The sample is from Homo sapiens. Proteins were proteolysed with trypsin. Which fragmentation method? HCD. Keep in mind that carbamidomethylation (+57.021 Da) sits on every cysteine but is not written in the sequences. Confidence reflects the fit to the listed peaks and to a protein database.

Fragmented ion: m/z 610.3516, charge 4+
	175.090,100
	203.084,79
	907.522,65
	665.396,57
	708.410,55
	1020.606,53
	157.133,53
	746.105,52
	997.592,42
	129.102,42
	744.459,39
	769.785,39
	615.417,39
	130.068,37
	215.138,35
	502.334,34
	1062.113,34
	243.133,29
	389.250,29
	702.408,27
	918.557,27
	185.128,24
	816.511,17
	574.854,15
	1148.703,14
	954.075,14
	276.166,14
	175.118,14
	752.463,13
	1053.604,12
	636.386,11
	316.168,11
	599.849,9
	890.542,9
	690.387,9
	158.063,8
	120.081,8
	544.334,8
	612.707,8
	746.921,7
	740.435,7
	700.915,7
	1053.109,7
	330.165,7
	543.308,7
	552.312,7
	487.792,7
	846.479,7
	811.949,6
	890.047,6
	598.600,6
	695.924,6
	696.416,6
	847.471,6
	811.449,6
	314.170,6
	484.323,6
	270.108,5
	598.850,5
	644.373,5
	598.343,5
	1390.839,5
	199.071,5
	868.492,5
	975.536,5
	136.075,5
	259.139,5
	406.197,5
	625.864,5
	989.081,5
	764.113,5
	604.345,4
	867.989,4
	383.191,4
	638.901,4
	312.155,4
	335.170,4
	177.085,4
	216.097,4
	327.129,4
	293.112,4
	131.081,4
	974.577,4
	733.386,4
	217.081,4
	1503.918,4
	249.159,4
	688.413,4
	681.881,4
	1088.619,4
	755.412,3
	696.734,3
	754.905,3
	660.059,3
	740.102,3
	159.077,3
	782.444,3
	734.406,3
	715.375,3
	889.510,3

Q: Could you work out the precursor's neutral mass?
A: Neutral mass: 2437.377 Da; formula: (m/z − 1.00728) × 4.

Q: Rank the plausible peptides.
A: MAIESAGFKLNKKLYELIITR 0.99

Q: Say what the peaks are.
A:
y(1)+ 175.118
y(2)+ 276.166
y(3)+ 389.250
y(4)+ 502.334
y(5)+ 615.417
y(6)+ 744.459
y(7)+ 907.522
y(8)+ 1020.606
y(9)+ 1148.703
y(9)++ 574.854
y(10)++ 638.901
y(11)+ 1390.839
y(11)++ 695.924
y(12)+ 1503.918
y(12)++ 752.463
y(13)++ 816.511
y(14)++ 890.047
y(15)++ 918.557
y(15)+++ 612.707
y(16)++ 954.075
y(16)+++ 636.386
y(17)++ 997.592
y(17)+++ 665.396
y(18)++ 1062.113
y(18)+++ 708.410
y(19)+++ 746.105
y(20)+++ 769.785
b(2)+ 203.084
b(3)+ 316.168
y(2)-NH3+ 259.139
y(4)-H2O+ 484.323
y(7)-H2O+ 889.510
y(17)-NH3++ 989.081
y(18)-H2O++ 1053.109
y(18)-NH3++ 1053.604
a(2)+ 175.090
int. SA-CO 131.081
int. AI-CO 157.133
int. SA 159.077
int. AI 185.128
int. ES-H2O 199.071
int. IT 215.138
int. SAG 216.097
int. ES 217.081
int. IE 243.133
int. YE 293.112
int. IES-H2O 312.155
int. AIE 314.170
int. IES 330.165
int. LYE 406.197
immonium F 120.081
immonium Y 136.075
y(14)++ M+1 890.542

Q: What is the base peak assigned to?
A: m/z 175.090, ion a(2)+, the first 2 residues (MA), charge 1+, minus CO.

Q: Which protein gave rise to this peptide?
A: Calpain-1 catalytic subunit (CAPN1, P07384), residues 642 to 662.